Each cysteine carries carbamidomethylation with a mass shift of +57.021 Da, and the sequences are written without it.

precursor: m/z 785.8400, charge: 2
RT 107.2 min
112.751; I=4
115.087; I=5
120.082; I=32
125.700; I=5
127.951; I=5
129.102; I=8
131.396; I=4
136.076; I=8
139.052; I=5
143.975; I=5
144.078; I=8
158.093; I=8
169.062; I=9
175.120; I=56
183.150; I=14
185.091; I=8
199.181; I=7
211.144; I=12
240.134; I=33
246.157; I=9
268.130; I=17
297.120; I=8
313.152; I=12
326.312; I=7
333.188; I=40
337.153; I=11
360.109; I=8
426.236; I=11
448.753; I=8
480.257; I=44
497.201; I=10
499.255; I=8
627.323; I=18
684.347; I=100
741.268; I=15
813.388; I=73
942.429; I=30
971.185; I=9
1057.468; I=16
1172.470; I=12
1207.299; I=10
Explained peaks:
  175.120 y1
  246.157 y2
  333.188 y3
  480.257 y4
  627.323 y5
  684.347 y6
  813.388 y7
  942.429 y8
  1057.468 y9
  1172.470 y10
  169.062 b2-NH3
  268.130 b3-NH3
  497.201 b5-NH3
  741.268 b7-NH3
  158.093 a2
  120.082 Imm-F
Hits:
- QGVNDN(+0.98)EEGFFSAR, probability 98%
PTMs: deamidation on N6
Elemental formula: C66H95N19O26
Matched intensity: 69%
Backbone bonds with an ion: 10 of 13
Source protein: Fibrinogen beta chain (FGB, P02675)

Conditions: This one is from Homo sapiens. The study builds a deep protein sequence database for metastatic melanoma lymph node metastases in search of biomarkers. This dataset holds four patient metastases analysed with an offline strong cation exchange (SCX) step before LC-MS/MS, with each salt-step fraction injected in technical replicate. A sister dataset analysed ten metastases without fractionation. Experimental condition: material: lymph node metastasis tissue; clinical group: metastatic melanoma; extract: tryptic peptides, SCX fractionated; method: nano-LC C18, Q Exactive top10 DDA; fraction: SCX fraction 20 mM KCl. Fragmentation type: HCD.